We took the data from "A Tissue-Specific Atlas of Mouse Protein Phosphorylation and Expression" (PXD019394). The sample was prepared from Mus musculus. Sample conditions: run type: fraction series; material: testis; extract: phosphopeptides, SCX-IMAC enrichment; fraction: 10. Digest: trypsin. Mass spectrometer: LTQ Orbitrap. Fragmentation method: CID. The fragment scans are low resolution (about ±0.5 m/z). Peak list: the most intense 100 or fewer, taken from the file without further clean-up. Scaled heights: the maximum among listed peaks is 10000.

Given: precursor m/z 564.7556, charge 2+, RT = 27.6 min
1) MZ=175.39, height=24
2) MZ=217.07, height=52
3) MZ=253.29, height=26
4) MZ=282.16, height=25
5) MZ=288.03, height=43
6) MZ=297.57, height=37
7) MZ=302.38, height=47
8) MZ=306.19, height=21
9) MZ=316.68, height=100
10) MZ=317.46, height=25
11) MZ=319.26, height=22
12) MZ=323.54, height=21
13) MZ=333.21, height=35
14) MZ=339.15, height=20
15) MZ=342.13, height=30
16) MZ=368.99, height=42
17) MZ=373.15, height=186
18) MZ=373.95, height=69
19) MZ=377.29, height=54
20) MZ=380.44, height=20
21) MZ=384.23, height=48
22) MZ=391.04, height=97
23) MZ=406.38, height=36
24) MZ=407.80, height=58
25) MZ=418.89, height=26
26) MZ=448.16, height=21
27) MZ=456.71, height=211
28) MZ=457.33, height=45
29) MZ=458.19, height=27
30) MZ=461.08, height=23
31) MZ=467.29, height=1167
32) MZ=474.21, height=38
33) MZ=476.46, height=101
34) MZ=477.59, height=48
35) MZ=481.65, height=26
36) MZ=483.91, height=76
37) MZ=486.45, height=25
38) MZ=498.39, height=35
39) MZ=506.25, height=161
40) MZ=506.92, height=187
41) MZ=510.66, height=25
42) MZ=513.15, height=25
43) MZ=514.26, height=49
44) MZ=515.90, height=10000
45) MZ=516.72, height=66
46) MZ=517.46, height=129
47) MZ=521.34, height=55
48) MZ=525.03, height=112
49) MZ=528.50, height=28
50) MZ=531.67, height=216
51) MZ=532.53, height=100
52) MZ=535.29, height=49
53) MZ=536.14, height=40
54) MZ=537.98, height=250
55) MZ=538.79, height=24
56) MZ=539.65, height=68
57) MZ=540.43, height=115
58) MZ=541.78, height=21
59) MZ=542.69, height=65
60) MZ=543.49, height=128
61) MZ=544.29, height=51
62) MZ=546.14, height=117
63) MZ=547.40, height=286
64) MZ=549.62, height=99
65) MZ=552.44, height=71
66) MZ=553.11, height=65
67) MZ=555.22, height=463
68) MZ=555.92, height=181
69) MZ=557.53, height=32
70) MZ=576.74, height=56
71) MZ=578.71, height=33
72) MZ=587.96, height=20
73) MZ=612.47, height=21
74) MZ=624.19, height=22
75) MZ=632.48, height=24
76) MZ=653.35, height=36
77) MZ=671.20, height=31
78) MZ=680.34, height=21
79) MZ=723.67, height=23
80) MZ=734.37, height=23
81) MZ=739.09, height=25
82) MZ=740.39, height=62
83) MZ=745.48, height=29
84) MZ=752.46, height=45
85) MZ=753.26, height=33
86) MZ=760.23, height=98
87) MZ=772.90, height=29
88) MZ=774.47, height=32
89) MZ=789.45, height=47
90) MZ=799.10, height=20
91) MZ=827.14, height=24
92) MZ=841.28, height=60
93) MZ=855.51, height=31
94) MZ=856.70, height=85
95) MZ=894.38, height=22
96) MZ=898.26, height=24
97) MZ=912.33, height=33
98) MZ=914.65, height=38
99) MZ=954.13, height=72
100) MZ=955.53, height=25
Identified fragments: 456.71 is y7^2+, 515.90 is precursor-H3PO4^2+, 555.22 is b5-H3PO4
Candidates:
* SES[Phospho]LRVSDR, probability 0.75
* S[Phospho]ESLRVSDR, probability 0.20
Neutral mass: 1127.497 Da